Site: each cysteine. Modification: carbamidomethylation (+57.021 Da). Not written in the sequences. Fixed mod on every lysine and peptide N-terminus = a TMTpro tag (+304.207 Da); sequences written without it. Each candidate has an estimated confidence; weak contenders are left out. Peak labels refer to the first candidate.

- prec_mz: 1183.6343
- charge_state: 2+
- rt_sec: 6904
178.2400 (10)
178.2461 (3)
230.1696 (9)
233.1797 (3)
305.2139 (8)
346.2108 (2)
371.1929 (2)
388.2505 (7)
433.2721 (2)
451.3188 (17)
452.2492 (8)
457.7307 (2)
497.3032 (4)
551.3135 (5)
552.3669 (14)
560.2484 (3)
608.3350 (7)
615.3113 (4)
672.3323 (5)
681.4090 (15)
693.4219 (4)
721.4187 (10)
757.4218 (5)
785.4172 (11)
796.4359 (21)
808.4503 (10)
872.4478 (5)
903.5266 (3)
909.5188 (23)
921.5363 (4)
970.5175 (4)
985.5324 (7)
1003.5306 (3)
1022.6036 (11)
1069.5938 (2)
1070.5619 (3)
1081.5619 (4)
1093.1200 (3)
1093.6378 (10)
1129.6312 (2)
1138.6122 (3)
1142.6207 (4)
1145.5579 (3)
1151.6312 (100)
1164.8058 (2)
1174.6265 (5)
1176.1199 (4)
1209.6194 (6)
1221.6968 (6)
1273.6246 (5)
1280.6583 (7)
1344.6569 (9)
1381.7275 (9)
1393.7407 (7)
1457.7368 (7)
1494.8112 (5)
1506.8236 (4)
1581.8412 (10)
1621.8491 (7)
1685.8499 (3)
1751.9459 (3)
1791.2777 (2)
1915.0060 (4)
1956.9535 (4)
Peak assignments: 305.2139 (cleaved tag), 451.3188 (y1), 452.2492 (b1), 551.3135 (b2-CH4SO), 552.3669 (y2), 608.3350 (b3-CH4SO), 615.3113 (b2), 672.3323 (b3), 681.4090 (y3), 721.4187 (b4-CH4SO), 757.4218 (a4), 785.4172 (b4), 796.4359 (y4), 808.4503 (b5-CH4SO), 872.4478 (b5), 909.5188 (y5), 921.5363 (b6-CH4SO), 985.5324 (b6), 1022.6036 (y6), 1081.5619 (b7-CH4SO), 1093.6378 (y7), 1145.5579 (b7), 1151.6312 (p-CH4SO++), 1174.6265 (p-H2O++), 1209.6194 (b8-CH4SO), 1221.6968 (y8), 1273.6246 (b8), 1280.6583 (b9-CH4SO), 1344.6569 (b9), 1381.7275 (y9), 1393.7407 (b10-CH4SO), 1457.7368 (b10), 1494.8112 (y10), 1506.8236 (b11-CH4SO), 1581.8412 (y11), 1621.8491 (b12-CH4SO), 1685.8499 (b12), 1751.9459 (y13), 1915.0060 (y14)
Interpretation: M(+15.99)YGISLCQAILDETK (99%)
Mods: oxidation on M1
Elemental formula: C91[13C]14H174N20[15N]4O32S2
Calculated monoisotopic mass: 2365.2519 Da
Precursor mass error: +0.9 ppm
Explained intensity: 82%
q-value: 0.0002
From protein: Annexin A1 (ANXA1, P04083)
Protein's organism: Homo sapiens

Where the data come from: The biological material was derived from Homo sapiens. Cell pellets lysed in NP-40 buffer with protease and phosphatase inhibitors; 50 µg protein trypsin-digested, TMTpro labelled, fractionated, and analysed on an Orbitrap Fusion Lumos with MS2 acquisition. Proteolytic enzyme: trypsin. The spectra come from Orbitrap Fusion Lumos, and fragmentation was by HCD.